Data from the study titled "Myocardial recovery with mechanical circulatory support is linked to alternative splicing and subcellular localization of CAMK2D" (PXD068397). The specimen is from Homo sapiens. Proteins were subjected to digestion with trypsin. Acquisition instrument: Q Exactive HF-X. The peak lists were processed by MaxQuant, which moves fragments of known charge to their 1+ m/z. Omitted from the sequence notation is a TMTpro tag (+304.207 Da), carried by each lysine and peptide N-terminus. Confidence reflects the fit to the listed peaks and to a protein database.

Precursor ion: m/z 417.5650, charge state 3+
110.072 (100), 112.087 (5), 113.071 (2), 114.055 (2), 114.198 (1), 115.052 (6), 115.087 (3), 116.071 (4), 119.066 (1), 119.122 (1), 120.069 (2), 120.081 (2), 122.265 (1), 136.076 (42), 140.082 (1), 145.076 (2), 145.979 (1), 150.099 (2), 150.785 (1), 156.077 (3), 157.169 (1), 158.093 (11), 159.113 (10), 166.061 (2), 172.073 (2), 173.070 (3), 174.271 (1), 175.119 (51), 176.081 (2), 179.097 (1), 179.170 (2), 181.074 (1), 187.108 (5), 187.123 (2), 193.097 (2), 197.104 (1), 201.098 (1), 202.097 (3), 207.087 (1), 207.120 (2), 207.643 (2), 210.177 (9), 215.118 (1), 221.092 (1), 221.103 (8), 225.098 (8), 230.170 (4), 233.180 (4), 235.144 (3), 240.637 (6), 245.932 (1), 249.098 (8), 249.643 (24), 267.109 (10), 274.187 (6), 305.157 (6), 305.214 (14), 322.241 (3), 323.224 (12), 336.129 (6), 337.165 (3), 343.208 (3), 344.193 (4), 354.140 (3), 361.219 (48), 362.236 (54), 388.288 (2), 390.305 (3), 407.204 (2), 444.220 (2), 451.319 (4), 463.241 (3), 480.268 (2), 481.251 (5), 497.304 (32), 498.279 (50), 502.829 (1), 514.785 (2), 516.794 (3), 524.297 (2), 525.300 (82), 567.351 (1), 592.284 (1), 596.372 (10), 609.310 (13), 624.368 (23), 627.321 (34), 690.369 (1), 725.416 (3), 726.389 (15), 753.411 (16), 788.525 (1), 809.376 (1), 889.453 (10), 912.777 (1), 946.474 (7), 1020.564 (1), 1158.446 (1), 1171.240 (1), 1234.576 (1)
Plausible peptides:
1. GYVEHSVR - 0.99
Formula: C49[13C]7H88N14[15N]2O16 | Error: -0.6 ppm | Intensity explained: 82% | Backbone bonds with an ion: 7 of 7 | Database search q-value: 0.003 | Protein: Haptoglobin (HP, P00738) | Observed mass: 1249.673 Da | Termini: one end was not made by the enzyme
Peak labels:
| m/z | ion |
|---|---|
| 110.072 | Imm-H |
| 525.300 | b2 |
| 362.236 | b1 |
| 175.119 | y1 |
| 498.279 | y4 |
| 361.219 | y3 |
| 136.076 | Imm-Y |
| 627.321 | y5 |
| 497.304 | a2 |
| 249.643 | y4(2+) |
| 624.368 | b3 |
| 753.411 | b4 |
| 726.389 | y6 |
| 305.214 | intact tag |
| 609.310 | y5-18 |
| 158.093 | y1-17 |
| 596.372 | a3 |
| 159.113 | SV-28 internal |
| 889.453 | y7 |
| 267.109 | EH internal |
| 249.098 | EH-18 internal |
| 225.098 | HS internal |
| 336.129 | EHS-18 internal |
| 305.157 | y5-18(2+) |
| 274.187 | y2 |
| 240.637 | y4-18(2+) |
| 187.108 | SV internal |
| 481.251 | y4-17 |
| 112.087 | Imm-R-17 |
| 344.193 | y3-17 |
| 343.208 | y3-18 |
| 725.416 | a4 |
| 354.140 | EHS internal |
| 480.268 | y4-18 |
| 197.104 | HS-28 internal |
| 207.087 | HS-18 internal |